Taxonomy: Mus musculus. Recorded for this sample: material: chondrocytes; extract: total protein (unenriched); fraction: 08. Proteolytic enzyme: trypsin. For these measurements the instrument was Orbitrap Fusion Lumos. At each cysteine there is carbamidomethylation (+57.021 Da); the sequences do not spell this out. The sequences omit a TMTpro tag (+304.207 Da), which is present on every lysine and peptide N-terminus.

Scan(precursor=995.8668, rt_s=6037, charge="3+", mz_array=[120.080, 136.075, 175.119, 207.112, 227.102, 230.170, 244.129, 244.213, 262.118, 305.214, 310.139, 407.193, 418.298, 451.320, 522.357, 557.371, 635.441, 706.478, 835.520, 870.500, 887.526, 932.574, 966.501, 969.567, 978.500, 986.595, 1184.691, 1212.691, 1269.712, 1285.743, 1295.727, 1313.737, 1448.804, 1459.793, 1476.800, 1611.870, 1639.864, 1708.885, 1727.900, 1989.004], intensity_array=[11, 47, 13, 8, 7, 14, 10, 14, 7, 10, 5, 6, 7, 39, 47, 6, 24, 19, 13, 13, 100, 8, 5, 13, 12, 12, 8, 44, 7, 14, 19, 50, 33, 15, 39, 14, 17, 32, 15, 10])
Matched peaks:
120.080	imm F
136.075	imm Y
227.102	internal-PE
262.118	internal-FN
305.214	tag ion
418.298	b_1
451.320	y_1
522.357	y_2
557.371	b_2-17
635.441	y_3
706.478	y_4
835.520	y_5
870.500	b_5-17
887.526	b_5
969.567	b_6-17
986.595	b_6
1184.691	a_8
1212.691	b_8
1285.743	a_9
1295.727	b_9-18
1313.737	b_9
1448.804	a_10
1476.800	b_10
1611.870	a_11
1639.864	b_11
1708.885	b_12-18
Peptide matches:
#1 LRPTDVPETYYSFNYEALAK - secure
Modified residues: only the fixed ones
Calculated mass: 2984.5781 Da
Mass error: +0.2 ppm
Explained intensity: 82%
Protein's organism: Mus musculus